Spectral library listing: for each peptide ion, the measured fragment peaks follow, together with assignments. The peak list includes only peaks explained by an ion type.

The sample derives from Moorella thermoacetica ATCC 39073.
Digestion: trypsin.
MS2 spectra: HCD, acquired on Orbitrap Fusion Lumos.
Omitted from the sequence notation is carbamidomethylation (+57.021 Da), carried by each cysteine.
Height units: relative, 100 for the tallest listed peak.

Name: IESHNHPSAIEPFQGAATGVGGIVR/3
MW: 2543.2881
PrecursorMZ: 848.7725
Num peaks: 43
120.081 7 imm(F)
175.119 19 y(1)
215.138 6 a(2)
217.134 26 PF-CO internal
243.134 4 b(2)
245.129 17 PF internal
276.135 6 FQ internal
373.187 23 PFQ internal
442.703 6 b(8)-H2O^2
451.712 7 b(8)^2
478.222 18 b(9)-H2O^2
487.229 25 b(9)^2
501.316 19 y(5)
534.301 10 y(12)-H2O^2
543.773 9 b(10)^2
581.273 9 b(5)
600.384 7 y(6)
608.292 20 b(11)^2
656.817 14 b(12)^2
665.369 7 y(14)^2
690.335 13 a(6)
718.326 31 b(6)
758.452 43 y(8)
794.389 6 b(14)^2
822.901 8 b(15)^2
829.490 48 y(9)
858.407 6 b(16)^2
900.528 27 y(10)
902.414 5 b(8)
939.540 5 y(11)-H2O
945.454 6 a(9)
955.440 5 b(9)-H2O
957.549 100 y(11)
973.446 26 b(9)
1068.575 16 y(12)-NH3
1085.607 33 y(12)
1187.588 7 a(11)
1215.578 61 b(11)
1232.679 11 y(13)
1312.695 5 y(14)-NH3
1329.730 31 y(14)
1458.766 4 y(15)
1459.704 10 b(13)
Reliability: 99%

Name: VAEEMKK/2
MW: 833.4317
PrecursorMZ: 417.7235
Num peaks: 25
129.103 46 y(1)-H2O
130.087 10 y(1)-NH3
143.118 50 a(2)
147.113 25 y(1)
171.113 31 b(2)
173.092 6 AE-CO internal
201.087 8 AE internal
257.198 4 y(2)-H2O
259.092 10 EE internal
260.143 20 MK internal
275.207 17 y(2)
300.156 3 b(3)
323.665 8 y(5)-H2O^2
330.130 20 AEE internal
332.670 5 y(5)^2
368.189 12 y(6)^2
389.187 3 EMK internal
406.250 15 y(3)
461.169 6 AEEM internal
517.279 6 y(4)-H2O
535.291 19 y(4)
646.323 16 y(5)-H2O
664.334 57 y(5)
717.359 3 y(6)-H2O
735.371 100 y(6)
Reliability: 99%

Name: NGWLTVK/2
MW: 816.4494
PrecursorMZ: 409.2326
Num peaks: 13
129.102 83 y(1)-H2O
130.087 66 y(1)-NH3
147.113 100 y(1)
155.046 26 b(2)-NH3
159.092 41 imm(W)
172.072 13 b(2)
246.182 40 y(2)
347.230 42 y(3)
442.301 19 y(4)-H2O
460.314 88 y(4)
629.366 17 y(5)-NH3
646.394 19 y(5)
703.411 47 y(6)
Reliability: 99%

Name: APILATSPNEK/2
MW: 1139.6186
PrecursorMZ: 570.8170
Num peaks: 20
129.102 7 y(1)-H2O
141.102 41 a(2)
169.097 54 b(2)
258.145 7 y(2)-H2O
282.181 31 b(3)
324.228 15 PIL internal
341.145 12 PNE internal
367.271 10 a(4)
395.265 15 b(4)
470.227 10 y(4)-NH3
487.251 67 y(4)
535.295 8 y(10)^2
562.298 8 parent-NH3^2
574.285 25 y(5)
675.332 39 y(6)
728.357 9 y(7)-H2O
746.373 99 y(7)
841.439 7 y(8)-H2O
859.450 100 y(8)
972.538 33 y(9)
Reliability: 99%